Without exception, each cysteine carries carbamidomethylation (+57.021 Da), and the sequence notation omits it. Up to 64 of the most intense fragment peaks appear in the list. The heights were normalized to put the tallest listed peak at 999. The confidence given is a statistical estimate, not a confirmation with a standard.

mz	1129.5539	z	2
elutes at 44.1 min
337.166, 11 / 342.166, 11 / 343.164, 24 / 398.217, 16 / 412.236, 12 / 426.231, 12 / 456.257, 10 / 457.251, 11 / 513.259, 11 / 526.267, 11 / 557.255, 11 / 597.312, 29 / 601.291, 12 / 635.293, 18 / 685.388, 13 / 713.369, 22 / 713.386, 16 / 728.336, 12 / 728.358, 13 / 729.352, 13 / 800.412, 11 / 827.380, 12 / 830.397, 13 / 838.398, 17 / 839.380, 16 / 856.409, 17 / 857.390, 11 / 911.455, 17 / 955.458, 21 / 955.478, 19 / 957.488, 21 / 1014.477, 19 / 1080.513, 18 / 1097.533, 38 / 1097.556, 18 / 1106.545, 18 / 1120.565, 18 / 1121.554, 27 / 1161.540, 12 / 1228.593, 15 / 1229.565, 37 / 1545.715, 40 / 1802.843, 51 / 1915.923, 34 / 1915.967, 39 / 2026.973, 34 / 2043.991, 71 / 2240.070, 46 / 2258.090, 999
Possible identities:
* VN[Deamidated]QIGSLSETMAAVQMAQHNK - 85%
* VNQ[Deamidated]IGSLSETMAAVQMAQHNK - 10%
Modified residues: deamidation on N2
Molecular formula: C93H156N28O33S2
Monoisotopic mass: 2257.0831 Da
Intensity explained: 76%
Bonds covered: 14 of 20
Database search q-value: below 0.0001
Protein: Enolase (eno, A0A3M7TCH9)
Location: 341-361
Measured neutral mass: 2257.093 Da
Matched peaks, taking the likeliest candidate: 343.164 = b3; 398.217 = y3; 513.259 = b5; 526.267 = y4; 597.312 = y5; 685.388 = a7; 713.386 = b7; 728.358 = y6; 800.412 = b8; 839.380 = y7-NH3; 856.409 = y7; 911.455 = b9-H2O; 955.478 = y8; 1080.513 = y10-NH3; 1097.556 = y10; 1120.565 = precursor-H2O^2; 1161.540 = b11; 1228.593 = y11; 1545.715 = y14; 1802.843 = y17; 1915.923 = y18; 2026.973 = y19-NH3; 2043.991 = y19; 2258.090 = precursor

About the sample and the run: The sample is from Chryseobacterium nematophagum. Recorded for this sample: material: culture supernatant (secreted proteins); genotype: wild type; time: overnight culture; extract: TCA precipitation. For digestion, trypsin was used. What were the spectra measured on? timsTOF HT.